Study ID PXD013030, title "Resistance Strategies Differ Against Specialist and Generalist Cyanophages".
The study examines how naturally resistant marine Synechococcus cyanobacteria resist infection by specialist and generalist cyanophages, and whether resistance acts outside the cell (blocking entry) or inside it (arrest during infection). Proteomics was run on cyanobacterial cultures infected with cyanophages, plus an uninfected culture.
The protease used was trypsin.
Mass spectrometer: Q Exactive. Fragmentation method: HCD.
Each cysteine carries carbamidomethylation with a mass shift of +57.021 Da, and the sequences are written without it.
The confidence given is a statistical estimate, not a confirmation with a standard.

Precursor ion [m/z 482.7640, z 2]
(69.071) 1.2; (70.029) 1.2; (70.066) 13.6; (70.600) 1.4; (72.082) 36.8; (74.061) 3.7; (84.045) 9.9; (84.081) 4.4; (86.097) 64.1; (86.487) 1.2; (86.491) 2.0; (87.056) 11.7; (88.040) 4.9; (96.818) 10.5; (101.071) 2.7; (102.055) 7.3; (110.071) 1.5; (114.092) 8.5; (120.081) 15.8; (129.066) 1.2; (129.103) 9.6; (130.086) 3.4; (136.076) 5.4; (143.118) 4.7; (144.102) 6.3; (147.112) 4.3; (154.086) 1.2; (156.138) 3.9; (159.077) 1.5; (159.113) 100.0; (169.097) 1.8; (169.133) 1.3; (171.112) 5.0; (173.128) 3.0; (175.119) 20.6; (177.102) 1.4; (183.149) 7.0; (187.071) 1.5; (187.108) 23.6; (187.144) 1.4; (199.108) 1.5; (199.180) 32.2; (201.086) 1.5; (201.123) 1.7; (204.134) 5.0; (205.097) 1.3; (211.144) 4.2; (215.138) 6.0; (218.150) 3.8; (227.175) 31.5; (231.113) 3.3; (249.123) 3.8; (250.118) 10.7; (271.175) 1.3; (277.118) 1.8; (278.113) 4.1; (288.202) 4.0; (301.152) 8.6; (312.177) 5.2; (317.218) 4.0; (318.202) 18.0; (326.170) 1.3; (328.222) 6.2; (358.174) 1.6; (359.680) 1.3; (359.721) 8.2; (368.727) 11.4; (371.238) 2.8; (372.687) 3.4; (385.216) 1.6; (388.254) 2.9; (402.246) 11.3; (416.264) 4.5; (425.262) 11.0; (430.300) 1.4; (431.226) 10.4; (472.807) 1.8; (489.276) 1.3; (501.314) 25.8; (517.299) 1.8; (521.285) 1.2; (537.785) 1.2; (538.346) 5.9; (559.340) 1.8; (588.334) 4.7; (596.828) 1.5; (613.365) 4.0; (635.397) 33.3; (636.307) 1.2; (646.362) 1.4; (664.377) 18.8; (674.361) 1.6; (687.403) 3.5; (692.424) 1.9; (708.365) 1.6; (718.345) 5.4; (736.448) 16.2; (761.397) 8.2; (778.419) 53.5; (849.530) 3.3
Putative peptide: SVNYVNLR
Certainty: secure
Not ruled out: n/a
Elemental formula: C42H69N13O13
Monoisotopic mass: 963.5138 Da
Mass error: -0.3 ppm
Bond coverage: 6 of 7
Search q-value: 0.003
Order taken from the database: S1-V2
What each peak is:
- y1, 175.119
- y2, 288.202
- y3, 402.246
- y4, 501.314
- y5, 664.377
- y6, 778.419
- b2, 187.108
- b3, 301.152
- y2-NH3, 271.175
- y3-NH3, 385.216
- y6-NH3, 761.397
- b2-H2O, 169.097
- a2, 159.113
- int NY-CO, 250.118
- int NY, 278.113
- imm(V), 72.082
- imm(L/I), 86.097
- imm(N), 87.056
- imm(Y), 136.076